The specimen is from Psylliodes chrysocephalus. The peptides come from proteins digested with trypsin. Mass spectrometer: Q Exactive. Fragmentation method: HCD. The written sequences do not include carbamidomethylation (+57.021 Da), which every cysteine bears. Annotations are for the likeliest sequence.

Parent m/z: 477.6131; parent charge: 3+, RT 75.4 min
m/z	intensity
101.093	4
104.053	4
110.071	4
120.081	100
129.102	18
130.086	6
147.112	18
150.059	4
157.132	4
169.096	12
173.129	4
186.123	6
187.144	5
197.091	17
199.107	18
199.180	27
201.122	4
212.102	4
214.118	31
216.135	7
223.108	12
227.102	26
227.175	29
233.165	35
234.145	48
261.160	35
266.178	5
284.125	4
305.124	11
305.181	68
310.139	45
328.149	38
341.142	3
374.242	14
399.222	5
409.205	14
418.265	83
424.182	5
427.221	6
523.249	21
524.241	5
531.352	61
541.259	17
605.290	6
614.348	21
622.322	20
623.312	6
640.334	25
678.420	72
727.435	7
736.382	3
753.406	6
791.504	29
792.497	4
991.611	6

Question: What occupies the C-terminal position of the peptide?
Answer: It is lysine (K).

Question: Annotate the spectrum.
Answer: y1 = 147.112 | y2 = 234.145 | y3 = 305.181 | y4 = 418.265 | y5 = 531.352 | y5²⁺ = 266.178 | y6 = 678.420 | y7 = 791.504 | y9 = 991.611 | b2 = 214.118 | b5 = 541.259 | b6 = 640.334 | b7 = 753.406 | y1-H2O = 129.102 | y1-NH3 = 130.086 | y2-H2O = 216.135 | y4-NH3²⁺ = 201.122 | b2-NH3 = 197.091 | b5-H2O = 523.249 | b5-NH3 = 524.241 | b6-H2O = 622.322 | b6-NH3 = 623.312 | b7-NH3 = 736.382 | a2 = 186.123 | internal PE-CO = 199.107 | internal II-CO = 199.180 | internal NP = 212.102 | internal PE = 227.102 | internal II = 227.175 | internal LF-CO = 233.165 | internal LF = 261.160 | internal PET-H2O = 310.139 | internal PET = 328.149 | internal LFI = 374.242 | internal PETV = 427.221 | imm F = 120.081

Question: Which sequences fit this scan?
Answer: VNPETVLFIIASK (secure)

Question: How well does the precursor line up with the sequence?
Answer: By calculation the m/z is 477.6133, which means an error of -0.4 ppm.

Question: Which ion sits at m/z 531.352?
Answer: Identity of m/z 531.352: y5 - the last 5 residues (IIASK), charge 1+.

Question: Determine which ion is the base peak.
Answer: The peak at m/z 120.081 comes from imm F, that is, the immonium ion of phenylalanine.